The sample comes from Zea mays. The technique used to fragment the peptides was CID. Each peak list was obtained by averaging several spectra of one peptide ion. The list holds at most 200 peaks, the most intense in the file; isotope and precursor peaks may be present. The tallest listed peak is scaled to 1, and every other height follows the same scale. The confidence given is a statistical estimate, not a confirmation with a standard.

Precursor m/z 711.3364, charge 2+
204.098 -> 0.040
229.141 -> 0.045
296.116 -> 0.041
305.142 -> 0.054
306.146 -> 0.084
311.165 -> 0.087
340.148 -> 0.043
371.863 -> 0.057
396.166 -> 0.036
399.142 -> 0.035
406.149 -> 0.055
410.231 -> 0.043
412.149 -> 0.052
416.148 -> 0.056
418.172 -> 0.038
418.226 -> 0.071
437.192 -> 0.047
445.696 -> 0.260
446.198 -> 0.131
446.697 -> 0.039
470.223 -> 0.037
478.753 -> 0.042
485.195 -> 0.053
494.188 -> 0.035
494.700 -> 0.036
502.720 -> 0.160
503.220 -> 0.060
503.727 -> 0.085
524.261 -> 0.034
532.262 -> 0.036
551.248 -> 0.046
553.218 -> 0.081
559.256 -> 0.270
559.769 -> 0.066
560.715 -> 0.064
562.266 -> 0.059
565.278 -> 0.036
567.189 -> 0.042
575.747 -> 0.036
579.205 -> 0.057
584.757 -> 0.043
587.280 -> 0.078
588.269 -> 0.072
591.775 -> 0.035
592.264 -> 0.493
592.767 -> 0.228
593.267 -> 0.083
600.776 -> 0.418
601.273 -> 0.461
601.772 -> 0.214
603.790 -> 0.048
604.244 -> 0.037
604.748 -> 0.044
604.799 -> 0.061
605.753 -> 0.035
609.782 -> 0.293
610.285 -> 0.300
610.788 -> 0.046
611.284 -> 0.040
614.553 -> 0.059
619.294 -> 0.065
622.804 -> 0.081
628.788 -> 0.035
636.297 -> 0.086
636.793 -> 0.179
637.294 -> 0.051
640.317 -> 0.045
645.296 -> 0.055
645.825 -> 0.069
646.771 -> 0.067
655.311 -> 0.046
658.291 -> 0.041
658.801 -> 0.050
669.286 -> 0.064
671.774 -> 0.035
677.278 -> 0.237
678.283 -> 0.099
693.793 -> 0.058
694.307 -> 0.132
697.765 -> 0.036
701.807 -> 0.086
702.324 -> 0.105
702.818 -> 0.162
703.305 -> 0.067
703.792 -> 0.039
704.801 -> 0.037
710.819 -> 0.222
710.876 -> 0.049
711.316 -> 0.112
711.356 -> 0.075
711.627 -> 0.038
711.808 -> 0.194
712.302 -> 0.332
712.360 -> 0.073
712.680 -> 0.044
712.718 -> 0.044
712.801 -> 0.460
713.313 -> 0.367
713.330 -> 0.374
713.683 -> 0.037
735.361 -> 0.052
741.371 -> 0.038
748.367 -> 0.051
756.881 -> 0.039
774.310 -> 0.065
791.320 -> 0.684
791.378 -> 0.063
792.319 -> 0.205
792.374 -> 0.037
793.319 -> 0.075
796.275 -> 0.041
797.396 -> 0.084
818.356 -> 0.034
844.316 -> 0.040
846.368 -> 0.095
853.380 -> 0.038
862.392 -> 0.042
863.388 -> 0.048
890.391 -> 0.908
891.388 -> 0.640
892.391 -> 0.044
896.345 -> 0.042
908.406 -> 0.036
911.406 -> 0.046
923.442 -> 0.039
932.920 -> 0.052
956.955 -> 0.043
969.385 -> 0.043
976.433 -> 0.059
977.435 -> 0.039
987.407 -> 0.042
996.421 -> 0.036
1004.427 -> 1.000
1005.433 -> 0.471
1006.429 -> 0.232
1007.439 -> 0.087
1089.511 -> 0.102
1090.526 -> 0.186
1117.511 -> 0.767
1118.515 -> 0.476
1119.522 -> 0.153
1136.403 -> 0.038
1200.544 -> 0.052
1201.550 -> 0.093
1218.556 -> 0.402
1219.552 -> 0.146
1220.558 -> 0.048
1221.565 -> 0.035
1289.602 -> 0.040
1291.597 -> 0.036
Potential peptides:
1. RFEEDNVNITAN - 99%
Formula: C59H92N18O23
Matched intensity: 60%
Bond coverage: 8 of 11
Residues whose order the peaks leave open: R1-E4
Assignments:
- y2, 204.098
- y3, 305.142
- b6²⁺, 396.166
- int(FEE), 406.149
- y4, 418.226
- b7-NH3²⁺, 437.192
- b7²⁺, 445.696
- b7²⁺ iso1, 446.198
- b7²⁺ iso2, 446.697
- b8²⁺, 502.720
- b8²⁺ iso1, 503.220
- y5, 532.262
- b9²⁺, 559.256
- b4, 562.266
- b10-H2O²⁺, 600.776
- b10-NH3²⁺, 601.273
- b10-NH3²⁺ iso1, 601.772
- b10²⁺, 609.782
- b10²⁺ iso1, 610.285
- b10²⁺ iso2, 610.788
- b10²⁺ iso3, 611.284
- b11-H2O²⁺, 636.297
- b11-NH3²⁺, 636.793
- b11-NH3²⁺ iso1, 637.294
- b11²⁺, 645.296
- b5, 677.278
- b5 iso1, 678.283
- prec-H2O²⁺, 702.324
- prec-NH3²⁺, 702.818
- prec²⁺, 711.316
- b6-NH3, 774.310
- b6, 791.320
- b6 iso1, 792.319
- b6 iso2, 793.319
- a7, 862.392
- b7, 890.391
- b7 iso1, 891.388
- b7 iso2, 892.391
- a8, 976.433
- a8 iso1, 977.435
- b8-NH3, 987.407
- b8, 1004.427
- b8 iso1, 1005.433
- b8 iso2, 1006.429
- b8 iso3, 1007.439
- a9, 1089.511
- b9, 1117.511
- b9 iso1, 1118.515
- b9 iso2, 1119.522
- b10-H2O, 1200.544
- b10-NH3, 1201.550
- b10, 1218.556
- b10 iso1, 1219.552
- b10 iso2, 1220.558
- b10 iso3, 1221.565
- b11, 1289.602